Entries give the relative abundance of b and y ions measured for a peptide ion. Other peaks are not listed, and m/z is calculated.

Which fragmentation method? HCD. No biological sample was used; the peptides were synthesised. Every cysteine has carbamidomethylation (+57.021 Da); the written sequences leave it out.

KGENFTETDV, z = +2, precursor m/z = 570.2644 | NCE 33
118.086 100 y1
186.124 8 b2
233.113 76 y2
315.166 10 b3
334.161 15 y3
339.166 7 b6^2
429.209 10 b4
454.211 3 b8^2
576.278 27 b5
677.325 30 b6
806.368 43 b7
907.416 22 b8
1022.443 46 b9

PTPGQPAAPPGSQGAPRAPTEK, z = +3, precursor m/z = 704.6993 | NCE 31
147.113 3 y1
199.108 7 b2
276.155 1 y2
353.182 2 b4
399.727 1 y7^2
435.246 1 y8^2
463.756 1 y9^2
474.256 2 y4
481.241 12 b5
527.786 1 y10^2
545.293 2 y5
571.302 1 y11^2
578.293 2 b6
599.812 1 y12^2
648.339 10 y13^2
649.330 4 b7
696.865 100 y14^2
720.367 7 b8
732.384 19 y15^2
767.902 5 y16^2
798.447 8 y7
816.429 85 y17^2
817.420 33 b9
869.484 1 y8
908.969 3 y19^2
926.505 5 y9
957.495 10 y20^2
1054.564 2 y10
1198.617 1 y12
1295.670 6 y13
1392.723 7 y14
1463.760 2 y15

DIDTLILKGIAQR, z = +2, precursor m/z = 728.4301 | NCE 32
175.119 12 y1
229.118 25 b2
303.178 4 y2
336.711 3 y6^2
344.145 20 b3
374.215 14 y3
393.253 3 y7^2
445.193 58 b4
449.795 8 y8^2
487.299 7 y4
506.337 9 y9^2
544.320 88 y5
556.861 28 y10^2
558.277 39 b5
614.375 24 y11^2
670.917 10 y12^2
671.361 19 b6
672.415 71 y6
784.445 4 b7
785.499 100 y7
898.583 72 y8
969.562 3 b9
1011.667 20 y9
1082.646 2 b10
1112.715 9 y10
1153.683 1 b11
1227.742 17 y11

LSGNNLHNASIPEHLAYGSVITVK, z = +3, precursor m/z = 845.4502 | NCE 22
147.113 10 y1
246.181 4 y2
347.229 9 y3
486.231 5 b5
594.343 23 y11^2
599.315 6 b6
703.435 14 y7
707.390 100 y13^2
736.374 9 b7
742.866 35 b14^2
763.932 8 y14^2
799.408 60 b15^2
807.448 4 y15^2
834.926 45 b16^2
842.967 4 y16^2
866.498 28 y8
899.989 15 y17^2
916.458 14 b17^2
937.535 49 y9
944.969 4 b18^2
968.518 27 y18^2
988.485 10 b19^2
1008.486 6 b10
1025.060 9 y19^2
1038.019 8 b20^2
1050.619 20 y10
1094.561 9 b21^2
1121.570 40 b11
1145.085 7 b22^2
1194.619 4 b23^2
1347.665 9 b13
1413.774 9 y13

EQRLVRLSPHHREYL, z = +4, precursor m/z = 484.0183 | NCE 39
132.102 32 y1
295.165 7 y2
359.188 54 y5^2
391.735 26 b6^2
406.235 6 b10^3
414.210 12 b3
427.717 9 y6^2
448.277 8 b7^2
451.921 7 b11^3
469.593 3 y11^3
476.243 7 y7^2
491.793 100 b8^2
503.955 16 b12^3
507.288 5 y12^3
519.759 3 y8^2
527.294 6 b4
540.320 19 b9^2
546.969 13 b13^3
580.309 39 y4
601.324 8 b14^3
608.849 50 b10^2
626.362 6 b5
654.352 5 y10^2
677.379 11 b11^2
717.368 73 y5
782.463 3 b6
854.427 10 y6
1038.512 3 y8

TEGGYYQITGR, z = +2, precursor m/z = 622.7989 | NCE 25
175.119 2 y1
231.098 95 b2
232.140 17 y2
287.669 1 y5^2
288.119 13 b3
333.188 34 y3
345.140 9 b4
369.201 3 y6^2
446.272 26 y4
450.732 3 y7^2
479.243 1 y8^2
507.754 8 y9^2
508.204 9 b5
572.275 4 y10^2
574.331 31 y5
671.267 2 b6
737.394 45 y6
799.326 2 b7
900.457 11 y7
912.410 2 b8
957.479 13 y8
1013.457 1 b9
1014.500 100 y9
1070.479 1 b10
1143.543 2 y10